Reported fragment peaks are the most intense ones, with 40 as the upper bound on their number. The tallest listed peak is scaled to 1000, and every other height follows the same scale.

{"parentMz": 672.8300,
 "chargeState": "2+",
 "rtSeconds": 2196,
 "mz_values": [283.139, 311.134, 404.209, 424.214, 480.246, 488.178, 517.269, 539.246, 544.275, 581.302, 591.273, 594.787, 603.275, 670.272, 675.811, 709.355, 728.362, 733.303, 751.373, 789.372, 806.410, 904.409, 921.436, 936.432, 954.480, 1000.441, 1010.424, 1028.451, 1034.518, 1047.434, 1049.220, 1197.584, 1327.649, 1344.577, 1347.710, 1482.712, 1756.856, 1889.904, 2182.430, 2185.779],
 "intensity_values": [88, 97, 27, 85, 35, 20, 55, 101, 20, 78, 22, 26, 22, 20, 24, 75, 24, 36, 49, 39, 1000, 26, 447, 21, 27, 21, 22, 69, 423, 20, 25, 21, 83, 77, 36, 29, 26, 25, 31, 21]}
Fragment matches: y4 = 480.246, y5 = 581.302, y6 = 709.355, y7 = 806.410, y8 = 921.436, y9 = 1034.518, y10 = 1197.584, b2 = 311.134, b3 = 424.214, b4 = 539.246, b8 = 936.432, y7-NH3 = 789.372, y8-NH3 = 904.409, a2 = 283.139
Candidates:
1. FYLDPQTASRF (0.99)
Chemical formula: C63H89N15O18; Calculated monoisotopic mass: 1343.6510 Da; Error: -4.1 ppm; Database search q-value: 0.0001

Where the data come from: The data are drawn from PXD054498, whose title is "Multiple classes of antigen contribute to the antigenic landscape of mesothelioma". The sample was taken from Homo sapiens. Conditions of this sample: material: pleural effusion cells; clinical group: epithelioid malignant pleural mesothelioma; extract: HLA class I peptides (W6/32 immunoprecipitation). Note that the peptides were measured with no protease digestion. Source instrument: Bruker Daltonics timsTOF series.